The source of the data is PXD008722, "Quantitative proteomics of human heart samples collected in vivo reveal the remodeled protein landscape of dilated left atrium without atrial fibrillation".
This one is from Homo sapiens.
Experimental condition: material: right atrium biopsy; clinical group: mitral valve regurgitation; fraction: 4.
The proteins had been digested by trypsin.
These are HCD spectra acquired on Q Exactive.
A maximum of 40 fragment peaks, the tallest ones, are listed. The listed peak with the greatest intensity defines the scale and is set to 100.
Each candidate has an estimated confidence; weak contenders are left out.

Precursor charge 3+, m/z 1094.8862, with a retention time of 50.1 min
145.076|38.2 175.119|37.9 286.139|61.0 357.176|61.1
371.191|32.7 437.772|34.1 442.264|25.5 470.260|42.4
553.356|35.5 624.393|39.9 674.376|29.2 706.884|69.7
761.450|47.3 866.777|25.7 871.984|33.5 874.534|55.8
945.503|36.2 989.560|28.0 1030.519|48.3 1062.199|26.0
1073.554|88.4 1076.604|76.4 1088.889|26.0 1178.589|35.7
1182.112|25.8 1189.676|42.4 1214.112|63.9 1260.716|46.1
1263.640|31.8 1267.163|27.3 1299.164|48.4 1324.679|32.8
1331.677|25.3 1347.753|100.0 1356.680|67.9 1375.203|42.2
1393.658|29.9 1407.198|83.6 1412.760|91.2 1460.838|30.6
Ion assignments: y1+ = 175.119; b3+ = 286.139; b4+ = 357.176; internal ADAL = 371.191; y7++ = 437.772; a5+ = 442.264; b5+ = 470.260; y4+ = 553.356; y5+ = 624.393; y12++ = 674.376; y6+ = 761.450; y16++ = 871.984; y7+ = 874.534; y17++ = 945.503; y8+ = 989.560; precursor-CH4SO+++ = 1073.554; y9+ = 1076.604; precursor-H2O+++ = 1088.889; y21++ = 1178.589; y22-CH4SO++ = 1182.112; y10+ = 1189.676; y22++ = 1214.112; y11+ = 1260.716; y23++ = 1263.640; y24-CH4SO++ = 1267.163; y24++ = 1299.164; y25-CH4SO++ = 1324.679; y12+ = 1347.753; y25++ = 1356.680; y26-CH4SO++ = 1375.203; b14+ = 1393.658; y26++ = 1407.198; y13+ = 1460.838
Likeliest peptide: VADALTN(+0.98)AVAHVDDM(+15.99)PNALSALSDLHAHKLR
Probability: 98%
Formula: C140H228N42O47S; Neutral mass: 3281.637 Da